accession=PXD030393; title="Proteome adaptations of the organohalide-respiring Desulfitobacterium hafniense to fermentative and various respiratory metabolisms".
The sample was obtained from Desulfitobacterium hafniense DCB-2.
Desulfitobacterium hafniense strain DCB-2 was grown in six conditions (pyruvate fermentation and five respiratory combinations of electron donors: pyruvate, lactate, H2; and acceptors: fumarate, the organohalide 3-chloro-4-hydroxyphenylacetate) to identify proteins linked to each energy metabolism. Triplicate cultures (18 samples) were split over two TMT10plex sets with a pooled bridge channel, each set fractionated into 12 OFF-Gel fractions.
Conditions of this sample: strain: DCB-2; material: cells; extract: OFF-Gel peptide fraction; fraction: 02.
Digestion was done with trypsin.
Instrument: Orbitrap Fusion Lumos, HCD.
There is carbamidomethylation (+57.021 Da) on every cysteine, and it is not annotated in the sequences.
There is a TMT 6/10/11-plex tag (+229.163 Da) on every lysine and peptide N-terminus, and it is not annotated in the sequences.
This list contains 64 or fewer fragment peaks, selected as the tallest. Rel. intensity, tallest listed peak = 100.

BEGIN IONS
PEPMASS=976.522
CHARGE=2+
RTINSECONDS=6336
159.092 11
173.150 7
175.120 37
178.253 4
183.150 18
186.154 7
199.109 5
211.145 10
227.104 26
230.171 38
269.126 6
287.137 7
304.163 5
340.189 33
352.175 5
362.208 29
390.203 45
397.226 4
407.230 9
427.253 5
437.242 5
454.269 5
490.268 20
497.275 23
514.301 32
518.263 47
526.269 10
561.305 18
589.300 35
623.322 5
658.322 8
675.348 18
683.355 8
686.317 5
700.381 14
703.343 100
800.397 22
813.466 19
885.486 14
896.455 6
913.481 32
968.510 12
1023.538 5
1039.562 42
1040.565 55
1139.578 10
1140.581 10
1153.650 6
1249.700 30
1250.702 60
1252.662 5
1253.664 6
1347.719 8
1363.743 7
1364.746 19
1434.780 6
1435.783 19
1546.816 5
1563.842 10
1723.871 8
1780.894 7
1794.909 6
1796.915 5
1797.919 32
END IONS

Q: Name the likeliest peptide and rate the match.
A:
1. CQANPIPEIWPIER, confident

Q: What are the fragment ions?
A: b4 (703.343), b2 (518.263), b1 (390.203), y8 (1039.562), whole tag (230.171), y1 (175.120), b3 (589.300), int. IPE (340.189), y4 (514.301), b6 (913.481), y10 (1249.700), a1 (362.208), int. PE (227.104), y4-NH3 (497.275), b5 (800.397), a2 (490.268), y6 (813.466), int. PI-CO (183.150), a4 (675.348), a3 (561.305), a6 (885.486), y5 (700.381), immonium W (159.092), b8 isotope (1140.581), b8 (1139.578), int. PI (211.145), int. PEIW (526.269), y5-NH3 (683.355), y11 (1363.743), y2-NH3 (287.137), b9 isotope (1253.664), y12 (1434.780), b6-NH3 (896.455), int. PE-CO (199.109), y2 (304.163), b4-NH3 (686.317), int. PIPE (437.242), int. PEIWP (623.322), b9 (1252.662), int. IWP (397.226)